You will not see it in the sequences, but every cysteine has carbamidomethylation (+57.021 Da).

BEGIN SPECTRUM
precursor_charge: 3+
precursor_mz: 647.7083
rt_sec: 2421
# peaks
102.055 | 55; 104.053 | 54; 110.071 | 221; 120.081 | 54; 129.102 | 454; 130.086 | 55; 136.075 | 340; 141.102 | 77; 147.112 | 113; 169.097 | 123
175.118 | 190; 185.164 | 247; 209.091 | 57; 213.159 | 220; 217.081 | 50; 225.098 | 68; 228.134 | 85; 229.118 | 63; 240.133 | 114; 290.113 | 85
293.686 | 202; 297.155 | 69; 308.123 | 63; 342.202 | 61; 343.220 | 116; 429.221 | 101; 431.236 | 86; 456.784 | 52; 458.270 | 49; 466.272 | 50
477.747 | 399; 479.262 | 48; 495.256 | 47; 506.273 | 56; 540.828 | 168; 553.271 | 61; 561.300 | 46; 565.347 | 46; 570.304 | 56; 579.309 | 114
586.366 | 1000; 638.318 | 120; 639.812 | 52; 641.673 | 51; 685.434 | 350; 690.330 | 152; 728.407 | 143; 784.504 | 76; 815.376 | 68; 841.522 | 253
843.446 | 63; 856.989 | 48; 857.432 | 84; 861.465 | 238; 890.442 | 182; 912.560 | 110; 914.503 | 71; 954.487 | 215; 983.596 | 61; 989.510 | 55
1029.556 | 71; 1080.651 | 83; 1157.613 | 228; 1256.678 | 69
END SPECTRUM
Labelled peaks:
y1	147.11
y5	586.37
y5²⁺	293.69
y6	685.43
y6²⁺	343.22
y7	784.50
y8	841.52
y9	912.56
y9²⁺	456.78
y10	983.60
y11	1080.65
y11²⁺	540.83
b9	861.47
b9²⁺	431.24
b11	1029.56
b13	1157.61
b13²⁺	579.31
b14	1256.68
y1-H2O	129.10
y1-NH3	130.09
b11-H2O²⁺	506.27
b13-H2O²⁺	570.30
AP-CO internal	141.10
AP internal	169.10
AGV internal	228.13
APA internal	240.13
PAAG internal	297.16
Possible peptides:
#1 KTTTLSGTAPAAGVVPSRVK 0.90
Mods: none; Precursor mass error: -1.2 ppm; Explained intensity: 53%; Bond coverage: 8 of 19; Observed mass: 1940.103 Da

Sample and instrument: The sample is from Homo sapiens. Digestion was done with trypsin. Ions fragmented via HCD.